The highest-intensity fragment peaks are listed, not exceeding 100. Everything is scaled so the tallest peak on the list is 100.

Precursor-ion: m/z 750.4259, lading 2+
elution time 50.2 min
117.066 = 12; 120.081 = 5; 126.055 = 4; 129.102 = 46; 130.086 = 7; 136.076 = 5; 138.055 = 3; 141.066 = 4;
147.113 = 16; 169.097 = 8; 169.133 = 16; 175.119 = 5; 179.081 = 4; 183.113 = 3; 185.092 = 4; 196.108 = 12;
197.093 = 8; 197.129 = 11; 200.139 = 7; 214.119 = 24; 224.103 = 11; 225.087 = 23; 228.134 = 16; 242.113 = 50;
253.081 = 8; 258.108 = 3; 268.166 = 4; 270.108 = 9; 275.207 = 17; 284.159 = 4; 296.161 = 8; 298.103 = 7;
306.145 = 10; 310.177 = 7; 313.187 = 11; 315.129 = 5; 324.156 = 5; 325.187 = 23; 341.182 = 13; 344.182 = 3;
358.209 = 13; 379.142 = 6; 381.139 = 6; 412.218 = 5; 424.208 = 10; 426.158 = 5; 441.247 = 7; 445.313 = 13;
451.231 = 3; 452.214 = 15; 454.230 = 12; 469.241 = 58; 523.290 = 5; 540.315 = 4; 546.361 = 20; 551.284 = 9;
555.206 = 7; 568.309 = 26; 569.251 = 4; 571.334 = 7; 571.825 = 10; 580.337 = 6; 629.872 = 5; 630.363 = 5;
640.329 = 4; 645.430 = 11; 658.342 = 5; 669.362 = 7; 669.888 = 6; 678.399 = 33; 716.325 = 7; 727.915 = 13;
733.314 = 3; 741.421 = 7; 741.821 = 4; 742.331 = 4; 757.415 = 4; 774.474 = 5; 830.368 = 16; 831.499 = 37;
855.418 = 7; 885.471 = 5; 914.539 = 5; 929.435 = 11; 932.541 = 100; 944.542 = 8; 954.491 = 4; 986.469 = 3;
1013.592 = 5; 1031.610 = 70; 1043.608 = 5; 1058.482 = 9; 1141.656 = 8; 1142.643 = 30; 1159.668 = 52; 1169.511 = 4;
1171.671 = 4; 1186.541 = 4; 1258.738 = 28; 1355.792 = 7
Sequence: [Carbamidomethyl]-SPVQVTGEVTGLKK, 0.60 / anything else, 0.40
Ions assigned: 932.541 y9 | 1031.610 y10 | 469.241 b4 | 1159.668 y11 | 242.113 b2 | 129.102 y1-H2O | 831.499 y8 | 678.399 y13 2+ | 1142.643 y11-NH3 | 1258.738 y12 | 568.309 b5 | 214.119 a2 | 325.187 internal PVQ | 546.361 y5 | 275.207 y2 | 228.134 internal VQ | 169.133 internal PV-CO | 147.113 y1 | 452.214 b4-NH3 | 445.313 y4 | 341.182 b3 | 117.066 a1 | 645.430 y6 | 197.129 internal PV | 224.103 b2-H2O | 313.187 a3 | 571.825 y11-NH3 2+ | 551.284 b5-NH3 | 1141.656 y11-H2O | 571.334 y11-H2O 2+ | 130.086 y1-NH3 | 855.418 b8 | 741.421 prec-H2O 2+ | 441.247 a4 | 669.362 b6 | 200.139 internal VQ-CO | 1355.792 y13 | 669.888 y13-NH3 2+ | 580.337 y11 2+ | 774.474 y7 | 914.539 y9-H2O | 629.872 y12 2+ | 1013.592 y10-H2O | 954.491 b9 | 540.315 a5 | 451.231 b4-H2O

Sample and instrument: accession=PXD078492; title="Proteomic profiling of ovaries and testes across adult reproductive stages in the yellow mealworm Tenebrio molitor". Species of origin: Tenebrio molitor. Conditions of this sample: material: ovary; time: 1 days post-eclosion. The digesting enzyme was trypsin. Fragment spectra were generated by HCD and measured on Q Exactive HF.